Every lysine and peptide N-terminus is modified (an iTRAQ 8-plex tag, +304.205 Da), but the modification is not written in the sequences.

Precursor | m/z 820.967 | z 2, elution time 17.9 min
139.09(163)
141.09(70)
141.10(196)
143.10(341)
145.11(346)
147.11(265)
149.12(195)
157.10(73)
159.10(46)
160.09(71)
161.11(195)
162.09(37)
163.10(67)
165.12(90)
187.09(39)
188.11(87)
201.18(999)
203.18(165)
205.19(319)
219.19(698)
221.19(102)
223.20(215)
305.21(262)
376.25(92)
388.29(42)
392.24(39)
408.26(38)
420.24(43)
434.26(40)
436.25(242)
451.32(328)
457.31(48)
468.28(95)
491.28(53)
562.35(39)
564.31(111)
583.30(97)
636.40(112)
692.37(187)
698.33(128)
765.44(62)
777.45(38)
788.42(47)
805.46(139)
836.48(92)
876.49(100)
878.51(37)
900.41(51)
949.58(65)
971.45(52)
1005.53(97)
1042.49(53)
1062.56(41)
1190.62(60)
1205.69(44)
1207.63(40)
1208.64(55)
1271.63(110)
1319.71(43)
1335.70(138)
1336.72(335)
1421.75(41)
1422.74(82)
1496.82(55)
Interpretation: MQQLAEGQK (prob. 0.99)
Modified residues: only the fixed ones | Monoisotopic mass: 1639.9177 Da | Bond coverage: 8 of 8 | Source protein: Flotillin (FLOT2, A0A3Q1F5M2) | Protein positions: 297-305 | Organism: Acanthochromis polyacanthus | Measured neutral mass: 1639.919 Da | Residues whose order the peaks leave open: none
Explained peaks:
- 451.32: y1 +K
- 636.40: y3 +GQ
- 765.44: y4 +E
- 836.48: y5 +A
- 1205.69: y8 +QQL
- 436.25: b1 +M
- 564.31: b2 +Q
- 692.37: b3 +Q
- 805.46: b4 +L
- 876.49: b5 +A
- 1005.53: b6 +E
- 1062.56: b7 +G
- 1190.62: b8 +Q
- 562.35: y2-NH3
- 788.42: b4-NH3
- 408.26: a1
- 777.45: a4
- 305.21: whole tag

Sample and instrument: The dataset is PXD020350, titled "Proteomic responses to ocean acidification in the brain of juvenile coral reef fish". The sample was prepared from Acanthochromis polyacanthus. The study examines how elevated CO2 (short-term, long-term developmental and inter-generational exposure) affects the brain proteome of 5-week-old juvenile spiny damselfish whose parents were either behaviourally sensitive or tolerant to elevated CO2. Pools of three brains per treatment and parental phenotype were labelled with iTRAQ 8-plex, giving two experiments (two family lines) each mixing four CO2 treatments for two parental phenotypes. Experimental condition: material: whole brain; time: juvenile, 5 weeks old; extract: protein, tryptic peptides, SCX fractionated; mixed channels: control and elevated CO2 (short-term, long-term, inter-generational) for sensitive and tolerant parental phenotypes. Digestion was done with trypsin. Instrument = Q Exactive HF.